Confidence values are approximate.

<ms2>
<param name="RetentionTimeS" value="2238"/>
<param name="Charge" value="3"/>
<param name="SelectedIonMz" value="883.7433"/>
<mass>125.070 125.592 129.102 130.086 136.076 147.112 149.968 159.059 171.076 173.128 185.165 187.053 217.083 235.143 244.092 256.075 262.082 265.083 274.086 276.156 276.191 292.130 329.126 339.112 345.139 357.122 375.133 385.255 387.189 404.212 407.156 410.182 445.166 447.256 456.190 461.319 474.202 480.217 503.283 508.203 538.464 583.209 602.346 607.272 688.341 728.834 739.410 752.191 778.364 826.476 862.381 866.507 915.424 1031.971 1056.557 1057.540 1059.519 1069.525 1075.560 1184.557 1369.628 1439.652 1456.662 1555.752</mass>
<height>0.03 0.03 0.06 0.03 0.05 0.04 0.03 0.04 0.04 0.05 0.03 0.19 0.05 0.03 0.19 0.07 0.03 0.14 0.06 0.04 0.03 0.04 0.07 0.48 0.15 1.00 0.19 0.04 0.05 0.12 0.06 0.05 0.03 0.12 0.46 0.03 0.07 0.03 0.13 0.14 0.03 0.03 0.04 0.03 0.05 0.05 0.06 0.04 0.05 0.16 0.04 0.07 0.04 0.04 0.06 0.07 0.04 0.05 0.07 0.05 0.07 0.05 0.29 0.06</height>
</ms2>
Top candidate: [+26.0157]-CGSTVITDQYVSGQDNSEHVVQEK
Probability correct: 0.90
Not ruled out: n/a
Mods: an acetaldehyde adduct on the N-terminus | Share of listed intensity explained: 69% | Protein match: DNA/RNA-binding protein ALBA1 (ALBA1, Q8IAX8) | Residues: 72-95 | Organism: Plasmodium falciparum
Fragment matches:
* 357.12 = b4-H2O
* 456.19 = b5-H2O
* 1456.66 = y13
* 375.13 = b4
* 244.09 = int. DQ
* 187.05 = b2
* 345.14 = int. TDQ
* 508.20 = int. TDQY
* 503.28 = y4
* 404.21 = y3
* 474.20 = b5
* 1369.63 = y12
* 256.08 = b3-H2O
* 1555.75 = y14
* 274.09 = b3
* 129.10 = y1-H2O
* 739.41 = y6
* 407.16 = int. DQY
* 1184.56 = y10
* 728.83 = y13^2+
* 688.34 = b7
* 217.08 = int. TD
* 1069.53 = y9
* 136.08 = imm. Y
* 778.36 = y14^2+
* 387.19 = y3-NH3
* 1439.65 = y13-NH3
* 276.16 = y2
* 159.06 = a2
* 1031.97 = y18^2+
* 602.35 = y5
* 915.42 = y16-NH3^2+
* 147.11 = y1
* 292.13 = int. QY
* 130.09 = y1-NH3
* 445.17 = int. QDNS

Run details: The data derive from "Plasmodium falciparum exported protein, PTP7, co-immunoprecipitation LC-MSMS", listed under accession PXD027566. The origin of the sample is Plasmodium falciparum 3D7. The study characterises PTP7 (PF3D7_0301700), an exported Plasmodium falciparum protein at the Maurer's clefts involved in trafficking the virulence protein EMP1 to the red blood cell surface. GFP-tagged PTP7 was immunoprecipitated from infected red blood cell lysates with GFP-Trap and co-purifying proteins were identified by LC-MS/MS. Trophozoite-infected RBCs lysed in 1% Triton X-100; GFP-Trap pull-down; on-bead elution with formic acid/trifluoroethanol, TCEP reduction, trypsin digestion; ESI LC-MS/MS on Q Exactive HF. Sample details: material: infected red blood cells, mid-trophozoite stage; genotype: PTP7-GFP endogenous tag; treatment: GFP-Trap pull-down of PTP7-GFP; time: mid-trophozoite stage; medium: RPMI 1640 with human serum and AlbuMAX II, human red blood cells; extract: co-immunoprecipitation eluate (GFP-Trap). enzyme=trypsin. The data come from Q Exactive HF.